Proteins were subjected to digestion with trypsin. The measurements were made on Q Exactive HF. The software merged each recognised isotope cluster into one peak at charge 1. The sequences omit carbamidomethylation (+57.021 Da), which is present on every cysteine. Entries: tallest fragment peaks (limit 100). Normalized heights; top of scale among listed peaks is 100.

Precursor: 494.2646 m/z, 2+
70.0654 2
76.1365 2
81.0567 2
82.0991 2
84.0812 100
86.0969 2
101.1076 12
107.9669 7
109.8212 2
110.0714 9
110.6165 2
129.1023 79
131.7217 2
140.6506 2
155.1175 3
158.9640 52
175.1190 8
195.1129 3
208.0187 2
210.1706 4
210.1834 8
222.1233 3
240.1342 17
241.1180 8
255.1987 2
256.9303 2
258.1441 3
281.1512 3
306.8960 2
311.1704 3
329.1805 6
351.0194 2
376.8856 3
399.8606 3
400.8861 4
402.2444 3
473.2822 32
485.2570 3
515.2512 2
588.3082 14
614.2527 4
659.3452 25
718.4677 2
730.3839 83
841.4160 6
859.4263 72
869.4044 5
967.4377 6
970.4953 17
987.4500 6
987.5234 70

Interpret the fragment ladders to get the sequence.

Neutral mass 986.515 Da (precursor m/z 494.2646, 2+).

y ladder, starting at 19.018 for water plus a proton, read from the C-terminus:
y1 175.1190: +156.1012 = R
y3 402.2444: +227.1254 = a gap (could be A + R, or L/I + N, or Q + V, in either order)
y4 473.2822: +71.0378 = A
y5 588.3082: +115.0260 = D
y6 659.3452: +71.0370 = A
y7 730.3839: +71.0387 = A
y8 859.4263: +129.0424 = E
MH+ - last y ion: 128.10 = K

In the b series, reading runs from the N-terminus and begins at a proton (1.007):
b2 258.1441: +257.1368 = a gap (could be E + K, or R + T, in either order)
b3 329.1805: +71.0364 = A
b(n) 515.2512: +186.0707 = a gap (could be W, or A + D, or E + G, in either order)

Putting the steps together: KEAADA<gap 227.1254>R. This is not a full sequence.

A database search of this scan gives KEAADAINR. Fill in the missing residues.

227.1254: IN, 227.127 by calculation
The peptide's calculated mass is 986.515 Da.

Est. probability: 99%
Matched peaks:
175.1190,y1 +R
402.2444,y3 +IN
473.2822,y4 +A
588.3082,y5 +D
659.3452,y6 +A
730.3839,y7 +A
859.4263,y8 +E
258.1441,b2 +KE
329.1805,b3 +A
515.2512,b5 +AD
841.4160,y8-H2O
240.1342,b2-H2O
241.1180,b2-NH3
311.1704,b3-H2O
101.1076,a1
485.2570,parent-H2O^2+
987.5234,parent
84.0812,immonium K-NH3
86.0969,immonium L/I